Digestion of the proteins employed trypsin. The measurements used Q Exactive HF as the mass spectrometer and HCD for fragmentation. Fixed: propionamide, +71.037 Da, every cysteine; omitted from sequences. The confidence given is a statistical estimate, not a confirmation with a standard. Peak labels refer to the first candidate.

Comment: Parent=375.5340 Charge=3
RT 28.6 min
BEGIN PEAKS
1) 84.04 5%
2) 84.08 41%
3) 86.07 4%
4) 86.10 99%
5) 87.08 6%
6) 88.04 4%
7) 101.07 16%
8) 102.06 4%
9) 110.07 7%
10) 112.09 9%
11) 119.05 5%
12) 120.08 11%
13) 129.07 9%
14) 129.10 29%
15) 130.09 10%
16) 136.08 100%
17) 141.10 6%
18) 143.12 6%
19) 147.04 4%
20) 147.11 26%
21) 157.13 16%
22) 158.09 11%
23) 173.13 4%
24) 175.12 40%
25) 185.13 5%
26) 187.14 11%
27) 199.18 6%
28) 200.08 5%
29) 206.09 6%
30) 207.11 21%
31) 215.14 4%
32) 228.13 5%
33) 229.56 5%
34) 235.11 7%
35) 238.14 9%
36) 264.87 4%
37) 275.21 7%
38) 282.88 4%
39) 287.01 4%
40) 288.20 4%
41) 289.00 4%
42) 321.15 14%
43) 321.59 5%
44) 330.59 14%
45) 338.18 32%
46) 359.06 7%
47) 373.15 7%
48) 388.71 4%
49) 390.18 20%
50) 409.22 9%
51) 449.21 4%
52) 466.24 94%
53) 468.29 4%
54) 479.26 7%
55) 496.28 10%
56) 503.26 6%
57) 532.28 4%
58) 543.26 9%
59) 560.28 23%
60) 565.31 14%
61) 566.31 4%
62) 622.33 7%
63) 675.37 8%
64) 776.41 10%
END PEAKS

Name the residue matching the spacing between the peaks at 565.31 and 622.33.
The distance between the peaks is 57.02, which fits the residue mass of glycine (G), 57.02.

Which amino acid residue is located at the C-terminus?
R (arginine).

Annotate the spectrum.
175.12: y1 +R, 338.18: y2 +Y, 409.22: y3 +A, 466.24: y4 +G, 565.31: y5 +V, 622.33: y6 +G, 390.18: b3 +KM(+15.99)N, 503.26: b4 +L, 560.28: b5 +G, 158.09: y1-NH3, 321.15: y2-NH3, 449.21: y4-NH3, 373.15: b3-NH3, 496.28: b5-CH4SO, 543.26: b5-NH3, 101.07: GA-CO internal, 129.07: GA internal, 207.11: AY-CO internal, 228.13: NL internal, 235.11: AY internal, 84.08: immonium K-NH3, 86.10: immonium L/I, 112.09: immonium R-NH3, 136.08: immonium Y

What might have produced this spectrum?
* KM(+15.99)NLGVGAYR (0.99)